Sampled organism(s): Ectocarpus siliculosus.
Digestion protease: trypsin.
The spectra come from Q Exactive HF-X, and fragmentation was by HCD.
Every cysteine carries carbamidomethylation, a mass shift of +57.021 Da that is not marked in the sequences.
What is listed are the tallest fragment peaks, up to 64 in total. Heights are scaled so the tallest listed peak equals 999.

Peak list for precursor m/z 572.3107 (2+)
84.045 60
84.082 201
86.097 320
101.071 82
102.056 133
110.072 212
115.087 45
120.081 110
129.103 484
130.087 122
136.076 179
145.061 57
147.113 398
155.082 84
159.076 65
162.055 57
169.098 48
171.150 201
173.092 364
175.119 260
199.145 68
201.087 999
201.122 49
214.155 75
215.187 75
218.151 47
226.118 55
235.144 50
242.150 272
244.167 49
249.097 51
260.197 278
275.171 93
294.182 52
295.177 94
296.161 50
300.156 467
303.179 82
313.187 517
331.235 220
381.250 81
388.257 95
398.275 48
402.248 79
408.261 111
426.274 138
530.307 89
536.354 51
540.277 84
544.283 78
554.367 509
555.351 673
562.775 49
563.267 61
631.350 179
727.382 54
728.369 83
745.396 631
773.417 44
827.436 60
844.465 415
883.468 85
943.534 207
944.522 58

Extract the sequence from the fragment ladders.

The neutral mass is 1142.607 Da for the 2+ precursor at m/z 572.3107.

y-ion ladder, read starting at the C-terminus, from H2O plus a proton (19.018):
y1 175.119: +156.101 = R
y2 303.179: +128.060 = Q
y3 402.248: +99.069 = V
y4 530.307: +128.059 = Q
y5 631.350: +101.043 = T
y6 745.396: +114.046 = N
y7 844.465: +99.069 = V
y8 943.534: +99.069 = V
What remains between the final y ion and the whole peptide (MH+)? 200.08 = possibly A + E

b series, reading in from the N-terminus, initial value a proton (1.007):
b2 201.087: +200.080 = possibly A + E
b3 300.156: +99.069 = V

These steps get as far as [200.080 Da]VVNTQVQR, leaving the gaps open.

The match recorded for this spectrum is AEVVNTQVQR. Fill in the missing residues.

200.080 Da is AE, whose residues add up to 200.080.
Calculated mass 1142.604 Da; observed 1142.607 Da.

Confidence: 99%
Identified fragments:
imm(E-H2O)	84.045
imm(Q)	101.071
imm(E)	102.056
a(2)	173.092
y(1)	175.119
b(2)	201.087
b(3)	300.156
y(2)	303.179
VVN internal	313.187
y(3)	402.248
y(4)	530.307
y(5)	631.350
y(6)-H2O	727.382
y(6)-NH3	728.369
y(6)	745.396
y(7)-NH3	827.436
y(7)	844.465
y(8)	943.534